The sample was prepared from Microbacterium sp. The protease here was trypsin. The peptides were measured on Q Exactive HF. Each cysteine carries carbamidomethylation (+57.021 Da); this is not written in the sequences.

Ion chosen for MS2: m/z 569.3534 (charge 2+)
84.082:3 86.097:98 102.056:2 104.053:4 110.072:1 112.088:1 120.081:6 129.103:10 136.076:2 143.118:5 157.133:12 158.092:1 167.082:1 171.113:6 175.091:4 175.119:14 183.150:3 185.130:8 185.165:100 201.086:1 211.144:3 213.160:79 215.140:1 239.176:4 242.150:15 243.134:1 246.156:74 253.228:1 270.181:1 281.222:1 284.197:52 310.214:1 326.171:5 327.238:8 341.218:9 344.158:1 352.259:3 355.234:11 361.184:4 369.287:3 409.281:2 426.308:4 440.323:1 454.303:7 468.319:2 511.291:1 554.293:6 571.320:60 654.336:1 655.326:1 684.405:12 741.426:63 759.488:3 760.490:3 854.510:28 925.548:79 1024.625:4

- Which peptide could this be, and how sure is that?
  IVALGLPIDAR
Assignment confidence: 99%

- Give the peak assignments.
  86.097: L/I immonium, 112.088: R-NH3 immonium, 143.118: int. VA-CO, 157.133: int. AL-CO, 158.092: y1-NH3, 171.113: int. VA, 175.119: y1, 183.150: int. LP-CO, 185.130: int. AL, 185.165: a2, 211.144: int. LP, 213.160: b2, 242.150: int. ALG, 246.156: y2, 284.197: b3, 326.171: int. PID, 341.218: int. VALG, 344.158: y3-NH3, 355.234: int. ALGL, 361.184: y3, 426.308: a5, 454.303: b5, 554.293: y5-NH3, 571.320: y5, 684.405: y6, 741.426: y7, 854.510: y8, 925.548: y9, 1024.625: y10

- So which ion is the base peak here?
  The peak at m/z 185.165 belongs to a2, i.e. the first 2 residues (IV), charge 1+, minus CO.